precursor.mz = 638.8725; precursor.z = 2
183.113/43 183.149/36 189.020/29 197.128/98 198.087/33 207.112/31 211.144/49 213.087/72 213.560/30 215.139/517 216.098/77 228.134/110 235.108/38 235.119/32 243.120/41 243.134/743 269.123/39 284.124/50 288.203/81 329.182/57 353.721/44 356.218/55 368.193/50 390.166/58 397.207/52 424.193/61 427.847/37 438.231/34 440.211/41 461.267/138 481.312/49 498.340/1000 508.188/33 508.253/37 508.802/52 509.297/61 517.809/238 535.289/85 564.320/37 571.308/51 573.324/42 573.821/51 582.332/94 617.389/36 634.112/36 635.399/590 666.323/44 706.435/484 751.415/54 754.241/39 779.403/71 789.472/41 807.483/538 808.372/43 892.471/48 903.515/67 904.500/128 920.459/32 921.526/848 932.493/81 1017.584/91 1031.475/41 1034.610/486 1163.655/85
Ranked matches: {"LEINTAHPIIR": 0.99}
Calculated monoisotopic mass: 1275.7299 Da | Precursor mass error: +0.4 ppm | Matched intensity: 84% | Backbone bonds with an ion: 8 of 10 | Protein: Chaperone protein HtpG (htpG, Q8KE61) | Observed mass: 1275.730 Da | Specificity: one end was not made by the enzyme | Order not shown by the fragments: P8-I9, I10-R11
Fragment ions:
mz,ion
288.203,y2
498.340,y4
635.399,y5
706.435,y6
353.721,y6^2
807.483,y7
921.526,y8
461.267,y8^2
1034.610,y9
517.809,y9^2
1163.655,y10
582.332,y10^2
243.134,b2
356.218,b3
571.308,b5
779.403,b7
481.312,y4-NH3
789.472,y7-H2O
903.515,y8-H2O
904.500,y8-NH3
1017.584,y9-NH3
508.802,y9-H2O^2
509.297,y9-NH3^2
573.324,y10-H2O^2
573.821,y10-NH3^2
215.139,a2
183.149,PI-CO internal
198.087,NT-H2O internal
211.144,PI internal
216.098,NT internal
228.134,IN internal
235.119,HP internal
329.182,INT internal
424.193,NTAH internal

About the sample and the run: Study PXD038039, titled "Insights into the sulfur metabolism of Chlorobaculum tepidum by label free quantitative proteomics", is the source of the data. The biological source of the sample is Chlorobaculum tepidum TLS. Digestion protease: trypsin. The experiment used HCD for fragmentation.